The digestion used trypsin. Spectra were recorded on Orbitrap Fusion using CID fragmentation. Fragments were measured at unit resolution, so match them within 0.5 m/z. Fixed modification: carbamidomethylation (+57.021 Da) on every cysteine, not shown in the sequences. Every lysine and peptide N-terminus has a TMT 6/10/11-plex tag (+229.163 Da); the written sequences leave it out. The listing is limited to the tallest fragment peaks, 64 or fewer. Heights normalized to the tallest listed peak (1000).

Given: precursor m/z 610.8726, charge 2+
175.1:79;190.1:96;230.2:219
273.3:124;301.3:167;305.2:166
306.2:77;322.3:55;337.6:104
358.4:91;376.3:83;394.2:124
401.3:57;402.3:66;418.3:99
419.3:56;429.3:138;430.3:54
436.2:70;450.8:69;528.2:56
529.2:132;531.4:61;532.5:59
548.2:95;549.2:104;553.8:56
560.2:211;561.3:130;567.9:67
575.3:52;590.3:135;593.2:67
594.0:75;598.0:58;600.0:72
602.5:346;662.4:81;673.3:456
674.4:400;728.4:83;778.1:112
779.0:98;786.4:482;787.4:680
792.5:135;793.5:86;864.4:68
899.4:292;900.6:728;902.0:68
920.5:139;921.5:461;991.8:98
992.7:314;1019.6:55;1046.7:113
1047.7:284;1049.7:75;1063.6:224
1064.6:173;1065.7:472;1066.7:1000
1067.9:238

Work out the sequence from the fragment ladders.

The precursor is at m/z 610.8726, its charge is 2+, and its neutral mass is 1219.731 Da.

In the y series, reading runs from the C-terminus and begins at water plus a proton (19.018):
y1 175.1: +156.1 = R
y? 792.5: +617.4 = residues not identified by this step
y? 920.5: +128.0 = a gap consistent with Q, or A + G
From the last y ion up to MH+: 300.2 = A with the terminal +229.16

b ions, from the N-terminus, starting at a proton (1.007):
b1 301.3: +300.3 = A with the terminal +229.16
b? 429.3: +128.0 = a gap consistent with Q, or A + G
b? 560.2: +130.9 = M
b? 673.3: +113.1 = L/I
b? 786.4: +113.1 = L/I
b? 899.4: +113.0 = L/I
b? 1046.7: +147.3 = F
What remains between the final b ion and the whole peptide (MH+, less water)? 156.0 = R

What the steps support is A{128.0}MLLLFR; they leave the rest open. Each L may be isoleucine.

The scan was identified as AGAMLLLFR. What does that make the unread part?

128.0: GA, 128.059 by calculation
The peptide's calculated mass is 1219.731 Da.

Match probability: 99%
Identified fragments:
175.1  y1
792.5  y6
920.5  y8
301.3  b1
429.3  b3
560.2  b4
673.3  b5
786.4  b6
899.4  b7
1046.7  b8
531.4  y4-NH3
273.3  a1
401.3  a3
430.3  b3 isotope
793.5  y6 isotope